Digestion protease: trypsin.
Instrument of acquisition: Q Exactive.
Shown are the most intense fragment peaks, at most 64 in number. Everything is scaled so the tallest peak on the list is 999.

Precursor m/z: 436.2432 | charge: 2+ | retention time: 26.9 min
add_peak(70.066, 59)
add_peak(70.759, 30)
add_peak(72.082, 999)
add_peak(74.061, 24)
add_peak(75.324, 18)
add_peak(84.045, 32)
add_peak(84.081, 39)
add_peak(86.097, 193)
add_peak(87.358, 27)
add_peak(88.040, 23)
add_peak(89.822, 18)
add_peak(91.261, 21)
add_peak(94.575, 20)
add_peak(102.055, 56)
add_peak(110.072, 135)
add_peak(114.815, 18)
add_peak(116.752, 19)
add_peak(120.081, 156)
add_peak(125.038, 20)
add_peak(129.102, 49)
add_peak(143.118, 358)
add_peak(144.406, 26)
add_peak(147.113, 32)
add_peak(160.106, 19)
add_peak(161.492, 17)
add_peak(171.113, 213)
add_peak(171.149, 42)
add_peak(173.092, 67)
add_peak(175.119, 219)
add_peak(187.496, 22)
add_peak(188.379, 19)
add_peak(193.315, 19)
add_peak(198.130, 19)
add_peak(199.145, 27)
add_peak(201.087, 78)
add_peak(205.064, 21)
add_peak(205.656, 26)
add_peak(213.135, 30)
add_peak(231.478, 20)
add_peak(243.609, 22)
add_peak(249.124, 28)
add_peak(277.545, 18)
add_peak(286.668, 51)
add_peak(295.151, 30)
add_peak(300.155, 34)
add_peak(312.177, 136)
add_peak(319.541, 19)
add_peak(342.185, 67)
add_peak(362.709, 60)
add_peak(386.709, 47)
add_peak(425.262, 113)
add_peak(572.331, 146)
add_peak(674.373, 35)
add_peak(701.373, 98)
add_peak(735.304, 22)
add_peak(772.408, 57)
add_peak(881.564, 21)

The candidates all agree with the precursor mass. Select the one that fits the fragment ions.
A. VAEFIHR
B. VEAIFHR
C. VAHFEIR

A
How many b and y ions match? 10 for A, 7 for B and 5 for C.

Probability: 0.99
Assigned peaks: y_1 175.119, y_2 312.177, y_3 425.262, y_4 572.331, y_4²⁺ 286.668, y_5 701.373, y_6 772.408, y_6²⁺ 386.709, b_2 171.113, b_3 300.155, y_2-NH3 295.151, y_5-H2O²⁺ 342.185, a_2 143.118, int. AE-CO 173.092, int. AE 201.087, Imm-V 72.082, Imm-E-H2O 84.045, Imm-L/I 86.097, Imm-E 102.055, Imm-H 110.072, Imm-F 120.081